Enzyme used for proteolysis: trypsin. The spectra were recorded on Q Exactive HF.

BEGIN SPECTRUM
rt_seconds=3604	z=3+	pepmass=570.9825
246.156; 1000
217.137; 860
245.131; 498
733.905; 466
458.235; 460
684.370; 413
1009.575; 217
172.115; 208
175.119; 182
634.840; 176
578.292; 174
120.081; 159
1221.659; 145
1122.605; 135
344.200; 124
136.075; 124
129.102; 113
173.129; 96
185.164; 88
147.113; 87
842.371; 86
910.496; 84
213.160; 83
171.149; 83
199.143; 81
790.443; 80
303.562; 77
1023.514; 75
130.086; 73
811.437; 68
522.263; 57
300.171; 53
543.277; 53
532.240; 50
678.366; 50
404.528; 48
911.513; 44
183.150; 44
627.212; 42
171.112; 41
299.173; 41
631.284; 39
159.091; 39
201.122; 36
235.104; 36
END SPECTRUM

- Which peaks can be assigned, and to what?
  int(VV-28) = 171.149, y1 = 175.119, int(LV-28) = 185.164, int(VV) = 199.143, int(LV) = 213.160, a2 = 217.137, b2 = 245.131, y2 = 246.156, b3 = 344.200, y4 = 458.235, y10^2 = 578.292, y11^2 = 634.840, y12^2 = 684.370, y13^2 = 733.905, y14^2 = 790.443

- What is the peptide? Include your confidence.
  1) MLVVLLQANRDPDAR	confident

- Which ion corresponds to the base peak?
  The identity of the m/z 246.156 peak is y2: the last 2 residues (AR), charge 1+.

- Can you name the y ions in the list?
  y1, y2, y4, y10, y11, y12, y13 and y14.

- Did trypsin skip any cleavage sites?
  1 skipped, after R10.